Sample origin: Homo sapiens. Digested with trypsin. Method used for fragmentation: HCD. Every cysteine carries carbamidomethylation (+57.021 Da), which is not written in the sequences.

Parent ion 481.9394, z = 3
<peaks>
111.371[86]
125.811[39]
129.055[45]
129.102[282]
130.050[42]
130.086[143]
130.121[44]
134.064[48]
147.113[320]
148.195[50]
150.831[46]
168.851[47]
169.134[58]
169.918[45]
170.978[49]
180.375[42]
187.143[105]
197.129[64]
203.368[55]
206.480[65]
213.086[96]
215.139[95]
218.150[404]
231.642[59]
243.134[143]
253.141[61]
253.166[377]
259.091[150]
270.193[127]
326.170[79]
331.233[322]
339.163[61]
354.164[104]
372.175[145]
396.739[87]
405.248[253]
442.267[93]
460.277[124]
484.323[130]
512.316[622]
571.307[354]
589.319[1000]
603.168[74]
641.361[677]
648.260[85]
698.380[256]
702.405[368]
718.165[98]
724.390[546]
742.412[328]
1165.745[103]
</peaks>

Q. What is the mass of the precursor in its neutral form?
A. 1442.796 Da, calculated as (m/z − 1.00728) × 3.

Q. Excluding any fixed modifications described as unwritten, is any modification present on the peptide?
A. Yes (deamidation on Q9).

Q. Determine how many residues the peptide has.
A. 12 residues long.

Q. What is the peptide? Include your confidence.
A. IRLEETLEQ[Deamidated]LAK (very high)

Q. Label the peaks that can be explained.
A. {"y1-H2O": 129.102, "y1-NH3": 130.086, "y1": 147.113, "TL-CO internal": 187.143, "TL-H2O internal": 197.129, "TL internal": 215.139, "y2": 218.150, "LE internal": 243.134, "b2-NH3": 253.166, "EE internal": 259.091, "b2": 270.193, "y3": 331.233, "LEE-H2O internal": 354.164, "LEE internal": 372.175, "y4-H2O": 442.267, "y4": 460.277, "a4": 484.323, "b4": 512.316, "y5-H2O": 571.307, "y5": 589.319, "b5": 641.361, "y6": 702.405, "b6-H2O": 724.390, "b6": 742.412}

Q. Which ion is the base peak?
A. Assignment for m/z 589.319: y5, i.e. the last 5 residues (EQLAK), charge 1+.

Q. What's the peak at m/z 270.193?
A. m/z 270.193 represents b2, namely the first 2 residues (IR), charge 1+.

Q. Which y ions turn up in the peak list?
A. y1, y2, y3, y4, y5 and y6.

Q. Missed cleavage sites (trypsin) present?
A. Yes: after R2 (1 in all).